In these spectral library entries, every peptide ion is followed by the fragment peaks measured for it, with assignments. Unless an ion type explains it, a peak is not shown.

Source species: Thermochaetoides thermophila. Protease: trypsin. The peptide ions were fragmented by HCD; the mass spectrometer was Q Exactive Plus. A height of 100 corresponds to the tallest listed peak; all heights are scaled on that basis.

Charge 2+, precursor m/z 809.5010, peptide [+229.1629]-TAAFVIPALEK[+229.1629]
120.080; 6.0 imm(F)
230.170; 29.7 intact tag
303.222; 3.5 a1
331.217; 12.4 b1
374.259; 3.0 a2
376.275; 26.5 y1
402.254; 13.6 b2
445.296; 2.7 a3
473.291; 22.4 b3
505.318; 10.1 y2
592.365; 4.4 a4
600.393; 2.4 y3-18
618.401; 7.9 y3
620.359; 39.4 b4
689.439; 4.3 y4
691.433; 7.8 a5
719.428; 55.8 b5
768.478; 2.3 y5-18
786.491; 100.0 y5
800.496; 6.6 precursor-18^2+
832.512; 53.6 b6
899.575; 25.3 y6
998.644; 12.4 y7
1000.596; 3.9 b8
1001.596; 4.4 b8 isotope
1113.683; 2.0 b9
1145.712; 9.1 y8
1216.748; 6.5 y9
1242.723; 3.4 b10
1287.785; 6.3 y10
Confidence: very strong

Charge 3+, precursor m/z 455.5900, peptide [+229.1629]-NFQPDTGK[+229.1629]
120.080; 36.7 imm(F)
185.092; 14.7 int. PD-28
213.086; 34.3 int. PD
230.170; 45.7 intact tag
267.675; 4.0 y3^2+
314.134; 5.3 int. PDT
316.183; 7.8 y4-18^2+
316.217; 8.4 a1
344.212; 97.0 b1
364.710; 12.6 y5-18^2+
373.714; 7.6 y5^2+
376.274; 45.9 y1
433.296; 92.9 y2
463.285; 40.1 a2
491.280; 100.0 b2
516.332; 6.6 y3-18
534.343; 95.7 y3
591.344; 28.6 a3
602.311; 15.9 b3-17
619.338; 85.6 b3
631.360; 33.1 y4-18
649.370; 47.6 y4
728.413; 29.5 y5-18
746.423; 53.4 y5
814.392; 10.0 b5-17
831.417; 10.1 b5
Confidence: very strong

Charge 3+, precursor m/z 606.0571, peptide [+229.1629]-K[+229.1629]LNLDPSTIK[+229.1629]
230.170; 7.5 intact tag
294.217; 2.0 b1^2+
350.759; 1.9 b2^2+
376.275; 12.9 y1
387.749; 2.6 y5^2+
407.780; 9.8 b3^2+
464.323; 4.6 b4^2+
489.359; 5.5 y2
513.324; 2.3 b5-17^2+
521.836; 100.0 b5^2+
570.362; 1.1 b6^2+
587.428; 1.7 b1
590.408; 6.0 y3
600.051; 4.5 precursor-18^3+
600.383; 7.7 precursor-17^3+
613.878; 2.6 b7^2+
655.398; 2.0 b8-18^2+
664.403; 1.8 b8^2+
677.439; 6.2 y4
756.482; 1.8 y5-18
774.491; 52.6 y5
814.561; 1.8 b3
889.522; 4.2 y6
927.639; 1.0 b4
1042.666; 8.6 b5
Confidence: strong

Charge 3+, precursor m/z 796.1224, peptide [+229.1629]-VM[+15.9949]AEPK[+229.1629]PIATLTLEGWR
159.092; 3.9 imm(W)
175.119; 7.6 y1
230.170; 26.8 intact tag
301.243; 16.4 a1
329.238; 7.4 b1
418.218; 7.0 y3
565.834; 7.3 b6^2+
612.354; 8.8 b4-64
676.352; 5.3 b4
706.420; 2.9 b9^2+
761.393; 2.9 y6
774.790; 100.0 precursor-64^3+
855.501; 3.3 b12-17^2+
856.008; 23.6 y13^2+
975.523; 4.5 y8
985.067; 2.9 b14^2+
997.568; 8.1 y16-64^2+
1029.570; 3.5 y16^2+
1046.560; 6.2 y9
1256.695; 13.6 y11
Confidence: very strong

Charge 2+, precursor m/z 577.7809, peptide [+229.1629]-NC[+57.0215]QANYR
112.087; 6.8 imm(R-17)
136.075; 31.6 imm(Y)
158.092; 17.0 y1-17
175.119; 53.8 y1
230.170; 44.2 intact tag
250.118; 4.7 int. NY-28
278.113; 4.7 int. NY
316.218; 5.8 a1
321.155; 24.8 y2-17
338.182; 10.5 y2
344.212; 25.8 b1
435.198; 9.0 y3-17
452.225; 5.9 y3
476.248; 9.5 a2
504.243; 25.6 b2
523.263; 15.6 y4
568.776; 16.6 precursor-18^2+
569.268; 60.8 precursor-17^2+
604.306; 15.0 a3
615.276; 3.8 b3-17
632.302; 52.3 b3
651.322; 12.5 y5
675.344; 11.2 a4
686.313; 5.1 b4-17
703.338; 59.5 b4
789.386; 14.9 a5
800.357; 10.4 b5-17
811.350; 34.1 y6
817.381; 100.0 b5
952.449; 17.4 a6
963.419; 5.9 b6-17
980.436; 24.8 b6
Confidence: very strong